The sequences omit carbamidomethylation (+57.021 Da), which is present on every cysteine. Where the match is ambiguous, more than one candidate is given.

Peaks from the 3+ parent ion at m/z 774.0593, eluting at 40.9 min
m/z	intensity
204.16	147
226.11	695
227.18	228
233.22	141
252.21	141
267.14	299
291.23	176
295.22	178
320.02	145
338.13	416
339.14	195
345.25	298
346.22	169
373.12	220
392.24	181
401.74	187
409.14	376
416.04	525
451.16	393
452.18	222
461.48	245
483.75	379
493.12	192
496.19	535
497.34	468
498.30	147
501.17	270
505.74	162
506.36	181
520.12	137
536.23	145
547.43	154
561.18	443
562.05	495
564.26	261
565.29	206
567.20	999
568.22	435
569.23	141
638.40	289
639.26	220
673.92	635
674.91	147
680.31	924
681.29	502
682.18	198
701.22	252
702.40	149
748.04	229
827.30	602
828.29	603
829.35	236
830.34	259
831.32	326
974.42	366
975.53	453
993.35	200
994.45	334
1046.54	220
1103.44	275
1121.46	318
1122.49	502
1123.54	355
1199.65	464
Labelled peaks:
226.11,b4++
320.02,b3-H2O
338.13,b3
409.14,y3
451.16,b4
496.19,y4
536.23,a5
561.18,b9++
564.26,b5
567.20,y5
568.22,y5 isotope
638.40,b11++
673.92,b12++
680.31,y6
681.29,y6 isotope
701.22,b6
702.40,b6 isotope
827.30,y7
830.34,b7
974.42,y8
993.35,b8
1103.44,b9-H2O
1121.46,b9
1199.65,y11
Sequences that fit:
1. AEHLLHEYQPGAFFLASPHR | 99%
Elemental formula: C108H154N30O28; Monoisotopic mass: 2319.1549 Da; Precursor error: +0.5 ppm; Cleavages seen: 14 of 19; Taxon: Bacillus subtilis; Stretches of unproven order: A1-H3, P10-G11, P18-R20

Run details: The analysed material came from Bacillus subtilis subsp. subtilis NCIB 3610 = ATCC 6051 = DSM 10. Experimental condition: strain: NCIB 3610; material: pellicle biofilm cells; time: 32 h. enzyme=trypsin. Fragmentation type: HCD. Low-resolution MS/MS; allow 0.5 m/z on fragment masses.